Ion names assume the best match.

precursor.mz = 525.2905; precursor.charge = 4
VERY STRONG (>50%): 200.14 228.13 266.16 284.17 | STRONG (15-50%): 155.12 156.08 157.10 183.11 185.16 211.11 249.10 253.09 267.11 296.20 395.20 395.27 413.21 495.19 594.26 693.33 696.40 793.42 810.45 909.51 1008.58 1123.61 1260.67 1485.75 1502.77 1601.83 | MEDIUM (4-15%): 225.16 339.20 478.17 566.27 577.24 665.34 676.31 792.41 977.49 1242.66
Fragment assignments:
m/z 284.17: y2+
m/z 413.21: y3+
m/z 696.40: y6+
m/z 810.45: y7+
m/z 909.51: y8+
m/z 1008.58: y9+
m/z 1123.61: y10+
m/z 1260.67: y11+
m/z 1502.77: y14+
m/z 1601.83: y15+
m/z 157.10: b2+
m/z 266.16: y2-H2O+
m/z 395.20: y3-H2O+
m/z 793.42: y7-NH3+
m/z 1242.66: y11-H2O+
m/z 1485.75: y14-NH3+
m/z 792.41: y15-H2O++
First choice: GVLNIVNGAHDVVNGLLEHK
Reliability: 99%
Modifications: none; Calculated monoisotopic mass: 2097.1331 Da; Precursor mass error: -0.1 ppm; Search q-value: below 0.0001; Order taken from the database: G1-V2, L3-I5, N7-A9, G15-L17, H19-K20

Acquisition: The biological material was derived from Priestia megaterium NBRC 15308 = ATCC 14581. Conditions of this sample: strain: NBRC 15308 (ATCC 14581). Enzyme: trypsin. Data were collected on Q Exactive.